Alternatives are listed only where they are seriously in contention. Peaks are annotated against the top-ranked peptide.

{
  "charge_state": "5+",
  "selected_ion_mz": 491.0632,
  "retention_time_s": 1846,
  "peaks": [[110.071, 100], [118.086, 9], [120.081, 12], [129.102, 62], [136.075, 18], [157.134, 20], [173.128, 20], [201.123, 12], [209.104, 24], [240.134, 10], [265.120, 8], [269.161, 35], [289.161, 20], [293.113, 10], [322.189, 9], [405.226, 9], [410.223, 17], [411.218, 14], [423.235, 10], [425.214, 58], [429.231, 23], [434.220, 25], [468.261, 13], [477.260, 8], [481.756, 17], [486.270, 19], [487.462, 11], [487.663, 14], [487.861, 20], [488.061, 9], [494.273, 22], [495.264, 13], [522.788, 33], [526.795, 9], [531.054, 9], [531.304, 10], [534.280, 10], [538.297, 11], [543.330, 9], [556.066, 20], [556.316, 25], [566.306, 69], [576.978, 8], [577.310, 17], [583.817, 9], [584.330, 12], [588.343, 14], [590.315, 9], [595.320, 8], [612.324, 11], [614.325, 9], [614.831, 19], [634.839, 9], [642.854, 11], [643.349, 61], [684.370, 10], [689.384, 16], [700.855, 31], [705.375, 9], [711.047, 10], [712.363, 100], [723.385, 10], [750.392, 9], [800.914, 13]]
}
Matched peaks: 289.161 y3 +GRG | 522.788 y9²⁺ | 566.306 y10²⁺ +S | 614.831 y11²⁺ +P | 410.223 y11³⁺ | 643.349 y12²⁺ +G | 429.231 y12³⁺ | 700.855 y13²⁺ +D | 750.392 y14²⁺ +V | 800.914 y15²⁺ +T | 534.280 y15³⁺ | 576.978 y16³⁺ +K | 209.104 b2 +HA | 322.189 b3 +I | 423.235 b4 +T | 494.273 b5 +A | 595.320 b6 +T | 723.385 b7 +Q | 583.817 b11²⁺ | 612.324 b12²⁺ +G | 634.839 y12-NH3²⁺ | 405.226 b4-H2O | 577.310 b6-H2O | 705.375 b7-H2O | 487.462 prec-H2O⁵⁺ | 487.663 prec-NH3⁵⁺ | 173.128 internal TV-CO | 201.123 internal TV | 110.071 immonium H | 487.861 prec-NH3⁵⁺ iso1 | 488.061 prec-NH3⁵⁺ iso2
Interpretation: HAITATQKTVDGPSGKLWRDGRG
Conf.: confident, 99%
Molecular formula: C105H171N35O33
Monoisotopic mass: 2450.2779 Da
Mass error: +0.7 ppm
Backbone bonds with an ion: 14 of 22
Protein: Glyceraldehyde-3-phosphate dehydrogenase (GAPDH, P04406)
Protein positions: 179-201
Organism: Homo sapiens
Measured neutral mass: 2450.280 Da

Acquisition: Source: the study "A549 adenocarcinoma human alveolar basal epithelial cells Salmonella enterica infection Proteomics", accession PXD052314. Species listed for the study: Escherichia coli and Homo sapiens. The samples were not digested with a protease. MS2 spectra: HCD, acquired on Orbitrap Exploris 480.